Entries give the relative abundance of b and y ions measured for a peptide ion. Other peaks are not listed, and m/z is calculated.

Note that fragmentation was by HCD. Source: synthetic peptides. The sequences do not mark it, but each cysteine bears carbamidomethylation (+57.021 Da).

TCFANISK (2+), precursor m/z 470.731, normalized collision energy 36
BEGIN PEAKS
147.113|29% [y1]
234.145|100% [y2]
262.086|54% [b2]
347.229|36% [y3]
409.154|7% [b3]
420.208|8% [y7²⁺]
461.272|36% [y4]
480.191|3% [b4]
532.309|71% [y5]
594.234|1% [b5]
679.377|82% [y6]
839.408|14% [y7]
END PEAKS

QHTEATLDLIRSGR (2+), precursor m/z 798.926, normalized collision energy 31
BEGIN PEAKS
175.119|33% [y1]
266.125|33% [b2]
319.172|17% [y3]
551.322|33% [y10²⁺]
666.367|33% [y12²⁺]
701.442|100% [y6]
734.897|33% [y13²⁺]
896.411|17% [b8]
1331.728|17% [y12]
END PEAKS

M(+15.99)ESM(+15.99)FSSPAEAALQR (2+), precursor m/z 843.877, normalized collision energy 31
BEGIN PEAKS
175.119|10% [y1]
277.085|32% [b2]
303.178|10% [y2]
364.117|20% [b3]
416.262|11% [y3]
428.238|2% [y8²⁺]
487.299|12% [y4]
511.153|11% [b4]
558.336|22% [y5]
658.221|6% [b5]
687.378|10% [y6]
745.253|2% [b6]
758.416|5% [y7]
832.285|1% [b7]
855.468|100% [y8]
942.500|53% [y9]
1029.532|65% [y10]
1176.601|42% [y11]
1323.636|8% [y12]
1410.668|8% [y13]
END PEAKS

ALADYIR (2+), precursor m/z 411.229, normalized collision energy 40
BEGIN PEAKS
175.119|73% [y1]
185.128|34% [b2]
288.203|11% [y2]
451.266|100% [y3]
566.293|34% [y4]
637.330|88% [y5]
750.414|5% [y6]
END PEAKS

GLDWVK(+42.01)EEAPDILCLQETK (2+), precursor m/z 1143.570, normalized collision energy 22
BEGIN PEAKS
147.113|1% [y1]
248.160|5% [y2]
377.203|6% [y3]
472.219|6% [b4]
505.262|9% [y4]
571.287|21% [b5]
618.346|6% [y5]
741.393|17% [b6]
778.376|16% [y6]
858.430|7% [y14²⁺]
870.436|17% [b7]
891.460|14% [y7]
907.964|5% [y15²⁺]
999.478|25% [b8]
1001.004|10% [y16²⁺]
1004.544|4% [y8]
1058.517|3% [y17²⁺]
1070.515|60% [b9]
1115.059|1% [y18²⁺]
1167.568|1% [b10]
1216.624|100% [y10]
1282.595|1% [b11]
1287.661|38% [y11]
1395.679|7% [b12]
1416.704|23% [y12]
1508.763|8% [b13]
1545.746|22% [y13]
1668.794|2% [b14]
1715.852|18% [y14]
1781.878|3% [b15]
1814.920|3% [y15]
1909.936|2% [b16]
END PEAKS

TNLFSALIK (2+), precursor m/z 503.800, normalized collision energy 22
BEGIN PEAKS
147.113|11% [y1]
216.098|100% [b2]
260.197|7% [y2]
329.182|33% [b3]
373.281|3% [y3]
396.255|7% [y7²⁺]
444.318|5% [y4]
453.276|5% [y8²⁺]
476.250|3% [b4]
531.350|55% [y5]
678.419|60% [y6]
747.404|1% [b7]
791.503|56% [y7]
905.545|4% [y8]
END PEAKS

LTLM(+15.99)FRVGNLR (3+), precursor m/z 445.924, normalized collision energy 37
BEGIN PEAKS
175.119|80% [y1]
215.139|48% [b2]
288.203|8% [y2]
357.722|12% [y6²⁺]
402.246|4% [y3]
431.256|72% [y7²⁺]
459.267|76% [y4]
504.774|28% [y8²⁺]
558.336|100% [y5]
561.316|40% [y9²⁺]
611.840|40% [y10²⁺]
END PEAKS

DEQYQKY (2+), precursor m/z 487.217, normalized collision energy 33
BEGIN PEAKS
182.081|58% [y1]
245.077|64% [b2]
310.176|100% [y2]
373.135|37% [b3]
438.235|18% [y3]
536.199|8% [b4]
601.298|32% [y4]
729.357|20% [y5]
END PEAKS

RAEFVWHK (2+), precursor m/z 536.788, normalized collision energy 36
BEGIN PEAKS
147.113|24% [y1]
284.172|30% [y2]
357.188|11% [b3]
463.735|5% [b7²⁺]
470.251|6% [y3]
504.257|24% [b4]
569.319|2% [y4]
603.325|75% [b5]
789.404|100% [b6]
916.468|2% [y7]
926.463|13% [b7]
END PEAKS

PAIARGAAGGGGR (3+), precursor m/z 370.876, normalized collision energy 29
BEGIN PEAKS
169.097|9% [b2]
175.119|3% [y1]
289.162|2% [y3]
346.183|2% [y4]
379.704|1% [y9²⁺]
403.205|7% [y5]
415.223|17% [y10²⁺]
471.765|50% [y11²⁺]
474.242|4% [y6]
507.284|100% [y12²⁺]
545.279|1% [y7]
602.300|11% [y8]
END PEAKS

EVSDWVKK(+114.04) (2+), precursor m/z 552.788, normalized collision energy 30
BEGIN PEAKS
229.118|28% [b2]
261.156|22% [y1]
316.150|2% [b3]
337.703|3% [y4²⁺]
389.251|65% [y2]
395.216|2% [y5²⁺]
431.177|4% [b4]
438.732|6% [y6²⁺]
488.319|42% [y3]
617.257|3% [b5]
674.398|35% [y4]
716.325|1% [b6]
789.425|26% [y5]
844.420|2% [b7]
876.457|100% [y6]
END PEAKS

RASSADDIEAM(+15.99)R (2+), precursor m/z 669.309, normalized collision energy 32
BEGIN PEAKS
175.119|38% [y1]
228.146|4% [b2]
393.191|22% [y3]
402.210|3% [b4]
408.696|2% [b8²⁺]
473.217|8% [b9²⁺]
508.736|3% [b10²⁺]
588.274|54% [b6]
635.318|38% [y5]
703.301|100% [b7]
750.345|17% [y6]
816.385|14% [b8]
936.409|3% [y8]
945.427|47% [b9]
1016.464|16% [b10]
1110.473|3% [y10]
1163.500|6% [b11]
1181.510|7% [y11]
END PEAKS

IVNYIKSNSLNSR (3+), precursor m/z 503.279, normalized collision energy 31
BEGIN PEAKS
175.119|7% [y1]
213.160|28% [b2]
262.151|3% [y2]
327.203|5% [b3]
376.194|14% [y3]
453.244|28% [y8²⁺]
489.278|7% [y4]
490.266|3% [b4]
509.786|26% [y9²⁺]
510.280|12% [b9²⁺]
576.310|9% [y5]
591.317|21% [y10²⁺]
623.843|1% [b11²⁺]
648.339|100% [y11²⁺]
690.353|16% [y6]
697.873|37% [y12²⁺]
777.385|71% [y7]
905.480|56% [y8]
1018.564|19% [y9]
1019.552|10% [b9]
1181.627|2% [y10]
END PEAKS

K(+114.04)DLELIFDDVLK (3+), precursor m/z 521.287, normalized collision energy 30
BEGIN PEAKS
147.113|3% [y1]
260.197|9% [y2]
300.653|1% [b4²⁺]
358.172|8% [b2]
359.265|3% [y3]
368.697|10% [y6²⁺]
425.239|3% [y7²⁺]
471.256|11% [b3]
474.292|9% [y4]
589.319|25% [y5]
600.299|33% [b4]
713.383|74% [b5]
736.388|100% [y6]
826.467|12% [b6]
849.472|20% [y7]
962.556|5% [y8]
END PEAKS